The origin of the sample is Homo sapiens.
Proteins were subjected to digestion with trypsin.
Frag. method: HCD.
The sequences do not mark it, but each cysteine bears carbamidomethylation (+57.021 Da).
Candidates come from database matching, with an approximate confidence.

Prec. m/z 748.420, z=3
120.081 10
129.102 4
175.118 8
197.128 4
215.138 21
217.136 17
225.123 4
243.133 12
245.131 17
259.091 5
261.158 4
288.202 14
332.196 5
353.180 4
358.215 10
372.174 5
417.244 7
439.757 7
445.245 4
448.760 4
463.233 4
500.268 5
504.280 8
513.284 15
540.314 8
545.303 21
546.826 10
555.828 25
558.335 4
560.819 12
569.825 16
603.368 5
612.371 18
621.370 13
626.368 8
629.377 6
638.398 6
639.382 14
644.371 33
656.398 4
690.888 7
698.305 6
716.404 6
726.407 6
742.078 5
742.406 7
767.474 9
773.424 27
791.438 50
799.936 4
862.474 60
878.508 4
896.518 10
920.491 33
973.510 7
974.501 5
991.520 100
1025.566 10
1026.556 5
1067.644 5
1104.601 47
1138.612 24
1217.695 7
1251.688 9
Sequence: ELQKVK(+42.01)EEIIEAFVQELR
Match probability: 55%
Alternatives: ELQK(+42.01)VKEEIIEAFVQELR - 20%; (+42.01)-ELQKVKEEIIEAFVQELR - 15%
Species: Homo sapiens
Fragment assignments for the first candidate: imm. F = 120.08 | y1 = 175.12 | a2 = 215.14 | b2-H2O = 225.12 | b2 = 243.13 | EE internal = 259.09 | y2 = 288.20 | b3-H2O = 353.18 | EEI internal = 372.17 | y3 = 417.24 | y4 = 545.30 | y5 = 644.37 | precursor-H2O^3+ = 742.41 | y6-H2O = 773.42 | y6 = 791.44 | y7 = 862.47 | y8-H2O = 973.51 | y8 = 991.52 | y9 = 1104.60 | y10 = 1217.70